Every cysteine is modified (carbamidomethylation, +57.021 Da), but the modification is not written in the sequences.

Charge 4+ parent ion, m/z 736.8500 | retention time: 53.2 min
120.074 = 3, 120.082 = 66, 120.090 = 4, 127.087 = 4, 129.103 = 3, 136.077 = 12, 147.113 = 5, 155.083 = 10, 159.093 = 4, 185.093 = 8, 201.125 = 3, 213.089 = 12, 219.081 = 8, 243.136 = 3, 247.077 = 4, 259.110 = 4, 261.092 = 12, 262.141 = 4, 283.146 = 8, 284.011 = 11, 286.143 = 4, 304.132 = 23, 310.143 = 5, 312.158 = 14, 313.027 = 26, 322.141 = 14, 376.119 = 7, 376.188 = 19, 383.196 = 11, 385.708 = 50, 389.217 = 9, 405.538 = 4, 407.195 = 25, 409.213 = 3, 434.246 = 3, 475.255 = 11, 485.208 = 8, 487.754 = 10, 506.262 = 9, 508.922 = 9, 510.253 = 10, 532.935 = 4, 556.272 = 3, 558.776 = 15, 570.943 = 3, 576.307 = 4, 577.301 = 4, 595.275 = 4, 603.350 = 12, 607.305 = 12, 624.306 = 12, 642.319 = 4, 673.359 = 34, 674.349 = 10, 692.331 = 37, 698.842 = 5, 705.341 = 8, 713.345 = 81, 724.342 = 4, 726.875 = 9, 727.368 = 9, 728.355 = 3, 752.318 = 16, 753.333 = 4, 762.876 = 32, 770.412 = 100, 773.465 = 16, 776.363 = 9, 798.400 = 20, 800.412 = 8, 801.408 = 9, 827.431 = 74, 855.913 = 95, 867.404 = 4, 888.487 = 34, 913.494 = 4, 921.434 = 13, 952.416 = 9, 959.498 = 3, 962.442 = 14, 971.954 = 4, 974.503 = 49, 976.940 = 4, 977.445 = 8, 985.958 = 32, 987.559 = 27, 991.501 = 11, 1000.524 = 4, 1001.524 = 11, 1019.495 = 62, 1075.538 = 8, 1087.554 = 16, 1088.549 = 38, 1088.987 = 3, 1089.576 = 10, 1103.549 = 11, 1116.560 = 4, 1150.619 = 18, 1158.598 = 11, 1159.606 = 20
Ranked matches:
#1 WQHYHPGLPPPDVADMEFGPPTVNDK, probability 90%
Modifications: none | Molecular formula: C135H190N34O39S | Monoisotopic mass: 2943.3650 Da | Mass error: +2.0 ppm | Intensity explained: 68% | Bonds covered: 17 of 25 | Source protein: Multiple inositol polyphosphate phosphatase 1 (MINPP1, Q9UNW1) | Protein positions: 199-224 | Order not fixed by the main ion series: W1-L8, P11-D12
Peak identities:
| m/z | ion |
|---|---|
| 120.08 | immonium F |
| 127.09 | int PG-CO |
| 129.10 | y1-H2O |
| 136.08 | immonium Y |
| 147.11 | y1 |
| 155.08 | int PG |
| 159.09 | immonium W |
| 185.09 | int PD-CO |
| 201.13 | int TV |
| 213.09 | int PD |
| 219.08 | int DM-CO |
| 247.08 | int DM |
| 261.09 | int ME |
| 262.14 | y2 |
| 286.14 | int DVA |
| 310.14 | int PPD |
| 312.16 | int PDV |
| 376.12 | int DME |
| 376.19 | y3 |
| 383.20 | int PDVA |
| 385.71 | y7++ |
| 407.20 | int PPPD |
| 409.21 | int PPDV |
| 475.26 | y4 |
| 487.75 | y9++ |
| 506.26 | int PPPDV |
| 508.92 | b13+++ |
| 510.25 | b8++ |
| 558.78 | b9++ |
| 570.94 | b15+++ |
| 576.31 | y5 |
| 577.30 | int PPPDVA |
| 595.28 | int PPDVAD |
| 607.31 | b10++ |
| 624.31 | int PPTVND |
| 673.36 | y6 |
| 713.35 | b12++ |
| 762.88 | b13++ |
| 770.41 | y7 |
| 798.40 | b14++ |
| 827.43 | y8 |
| 855.91 | b15++ |
| 921.43 | b16++ |
| 974.50 | y9 |
| 976.94 | b17-H2O++ |
| 977.45 | b17-NH3++ |
| 985.96 | b17++ |
| 991.50 | a8 |
| 1019.50 | b8 |
| 1088.55 | a9 |
| 1103.55 | y10 |
| 1116.56 | b9 |

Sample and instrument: Source species: Homo sapiens. Fragmentation mode: HCD.